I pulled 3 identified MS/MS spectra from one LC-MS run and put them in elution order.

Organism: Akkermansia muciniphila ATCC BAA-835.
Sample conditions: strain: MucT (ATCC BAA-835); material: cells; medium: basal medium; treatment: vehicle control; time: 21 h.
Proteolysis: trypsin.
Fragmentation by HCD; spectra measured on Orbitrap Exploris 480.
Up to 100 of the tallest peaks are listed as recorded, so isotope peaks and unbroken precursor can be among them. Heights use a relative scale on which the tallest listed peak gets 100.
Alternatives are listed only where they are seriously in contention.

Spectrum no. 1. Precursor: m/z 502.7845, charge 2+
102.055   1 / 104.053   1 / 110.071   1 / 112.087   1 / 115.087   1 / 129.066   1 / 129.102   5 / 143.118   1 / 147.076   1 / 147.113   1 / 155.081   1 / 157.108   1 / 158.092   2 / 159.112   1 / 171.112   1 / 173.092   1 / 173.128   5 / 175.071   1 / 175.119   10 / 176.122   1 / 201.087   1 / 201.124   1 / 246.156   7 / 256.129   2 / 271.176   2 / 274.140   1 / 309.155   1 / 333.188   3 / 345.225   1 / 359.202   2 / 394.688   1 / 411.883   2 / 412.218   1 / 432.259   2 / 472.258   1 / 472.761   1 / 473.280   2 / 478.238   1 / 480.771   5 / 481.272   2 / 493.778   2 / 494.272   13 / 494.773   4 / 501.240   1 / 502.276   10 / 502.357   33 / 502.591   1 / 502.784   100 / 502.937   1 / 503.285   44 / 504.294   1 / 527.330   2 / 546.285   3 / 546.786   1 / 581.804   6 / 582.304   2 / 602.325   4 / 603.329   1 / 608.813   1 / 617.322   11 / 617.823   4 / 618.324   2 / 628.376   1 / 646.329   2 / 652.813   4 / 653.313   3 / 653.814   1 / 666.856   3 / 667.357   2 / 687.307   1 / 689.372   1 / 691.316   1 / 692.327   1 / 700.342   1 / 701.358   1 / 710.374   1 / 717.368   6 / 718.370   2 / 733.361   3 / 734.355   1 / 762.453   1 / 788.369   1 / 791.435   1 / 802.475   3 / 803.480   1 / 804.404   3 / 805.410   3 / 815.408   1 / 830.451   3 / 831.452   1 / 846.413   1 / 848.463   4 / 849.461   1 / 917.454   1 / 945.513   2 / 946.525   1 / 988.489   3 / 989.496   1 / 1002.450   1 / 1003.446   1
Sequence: RGYTPAAIR
Est. probability: 99%
Stretches of unproven order: P5-A6
Ions assigned:
y1 175.119
y5 527.330
y6 628.376
y7 791.435
y8 848.463
b4 478.238
b6 646.329
b7 717.368
b8 830.451
y1-H2O 157.108
y1-NH3 158.092
y2-NH3 271.176
b7-NH3 700.342
a7 689.372
p-H2O(2+) 493.778
p-NH3(2+) 494.272
p(2+) 502.784
immonium R-NH3 112.087
y1 M+1 176.122
p-NH3(2+) M+1 494.773
p(2+) M+1 503.285
b7 M+1 718.370
b8 M+1 831.452
y8 M+1 849.461

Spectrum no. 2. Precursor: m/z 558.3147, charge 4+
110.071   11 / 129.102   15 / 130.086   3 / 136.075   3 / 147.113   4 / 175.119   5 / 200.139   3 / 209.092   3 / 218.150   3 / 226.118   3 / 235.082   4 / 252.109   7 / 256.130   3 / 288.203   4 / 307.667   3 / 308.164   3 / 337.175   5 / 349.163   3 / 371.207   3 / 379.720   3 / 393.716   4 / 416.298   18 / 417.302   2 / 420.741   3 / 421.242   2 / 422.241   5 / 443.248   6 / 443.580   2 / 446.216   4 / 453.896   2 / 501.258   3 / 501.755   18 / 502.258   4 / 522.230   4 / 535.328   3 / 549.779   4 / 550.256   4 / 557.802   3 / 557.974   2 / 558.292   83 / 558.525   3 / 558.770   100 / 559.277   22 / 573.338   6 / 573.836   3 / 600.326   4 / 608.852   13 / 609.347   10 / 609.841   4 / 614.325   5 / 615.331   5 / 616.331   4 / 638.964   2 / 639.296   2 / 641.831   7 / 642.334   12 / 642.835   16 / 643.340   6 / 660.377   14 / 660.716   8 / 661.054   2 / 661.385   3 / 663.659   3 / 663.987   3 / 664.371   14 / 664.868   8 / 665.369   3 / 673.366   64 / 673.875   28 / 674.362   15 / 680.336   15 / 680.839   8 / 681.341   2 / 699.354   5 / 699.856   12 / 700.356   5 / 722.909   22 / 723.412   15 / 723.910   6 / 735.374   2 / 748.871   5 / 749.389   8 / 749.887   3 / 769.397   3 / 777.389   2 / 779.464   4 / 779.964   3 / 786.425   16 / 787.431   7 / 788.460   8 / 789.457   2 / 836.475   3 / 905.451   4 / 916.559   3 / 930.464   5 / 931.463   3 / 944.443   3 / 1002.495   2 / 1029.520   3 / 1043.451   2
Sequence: NHPPLNLVEATQKKEDIRK
Est. probability: 99%
Stretches of unproven order: N1-H2, T11-Q12, E15-D16, I17-R18
Ions assigned:
y1 147.113
y3 416.298
y5 660.377
y6 788.460
y7 916.559
y9(2+) 573.338
y10(2+) 608.852
y11(2+) 673.366
y12(2+) 722.909
y13(2+) 779.464
y14(2+) 836.475
b2 252.109
b3 349.163
b4 446.216
b6(2+) 337.175
b7 786.425
b7(2+) 393.716
b8(2+) 443.248
y1-H2O 129.102
y1-NH3 130.086
y3-NH3(2+) 200.139
y11-H2O(2+) 664.371
b2-NH3 235.082
b7-NH3 769.397
internal PPLN 422.241
internal PPLNL 535.328
immonium H 110.071
y3 M+1 417.302
y9(2+) M+1 573.836
y5 M+1 661.385
y11-H2O(2+) M+1 664.868
y11-H2O(2+) M+2 665.369
y12(2+) M+1 723.412
y12(2+) M+2 723.910
y13(2+) M+1 779.964
b7 M+1 787.431
y6 M+1 789.457

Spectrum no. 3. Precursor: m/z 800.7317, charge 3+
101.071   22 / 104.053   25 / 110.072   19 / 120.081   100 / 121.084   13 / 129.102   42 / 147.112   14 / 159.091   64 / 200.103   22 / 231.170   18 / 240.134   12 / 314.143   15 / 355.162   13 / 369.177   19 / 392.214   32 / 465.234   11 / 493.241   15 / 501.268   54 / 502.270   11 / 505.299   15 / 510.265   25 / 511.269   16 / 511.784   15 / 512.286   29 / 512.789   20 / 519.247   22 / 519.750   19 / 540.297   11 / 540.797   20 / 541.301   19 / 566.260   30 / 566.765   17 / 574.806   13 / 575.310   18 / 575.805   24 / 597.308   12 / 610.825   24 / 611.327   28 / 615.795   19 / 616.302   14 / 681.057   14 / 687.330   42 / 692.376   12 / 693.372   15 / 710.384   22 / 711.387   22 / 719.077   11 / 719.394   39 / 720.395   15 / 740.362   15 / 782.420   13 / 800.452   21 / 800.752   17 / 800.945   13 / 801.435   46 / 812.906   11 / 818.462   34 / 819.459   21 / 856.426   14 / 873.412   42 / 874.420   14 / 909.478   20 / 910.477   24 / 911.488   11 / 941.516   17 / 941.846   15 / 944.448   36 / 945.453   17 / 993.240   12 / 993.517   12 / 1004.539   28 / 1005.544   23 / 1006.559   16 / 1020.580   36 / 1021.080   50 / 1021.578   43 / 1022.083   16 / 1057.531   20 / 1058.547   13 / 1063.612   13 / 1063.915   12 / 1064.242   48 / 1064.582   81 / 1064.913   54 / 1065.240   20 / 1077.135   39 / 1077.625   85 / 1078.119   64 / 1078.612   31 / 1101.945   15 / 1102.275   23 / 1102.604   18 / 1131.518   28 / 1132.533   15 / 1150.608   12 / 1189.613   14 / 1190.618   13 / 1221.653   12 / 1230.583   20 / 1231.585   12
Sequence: GELEKGMSPMAVLLAWGEPEQK
Est. probability: 90%
Stretches of unproven order: G1-A11, G17-E18, P19-Q21
Ions assigned:
y1 147.112
y4 501.268
y6 687.330
y7 873.412
y8 944.448
y9 1057.531
b11 1131.518
b11(2+) 566.260
b12 1230.583
b12(2+) 615.795
y1-H2O 129.102
internal PEQ 355.162
internal PMAVL 512.286
immonium Q 101.071
immonium M 104.053
immonium W 159.091
y4 M+1 502.270
b11(2+) M+1 566.765
b12(2+) M+1 616.302
y7 M+1 874.420
y8 M+1 945.453
b12 M+1 1231.585
Probable co-eluting peptide: QANPVSIAQLGSAMVL, charge 2, m/z 799.93; its peaks: b2 200.103, y2 231.170, b3 314.143, b5 510.265, b7 710.384, b9 909.478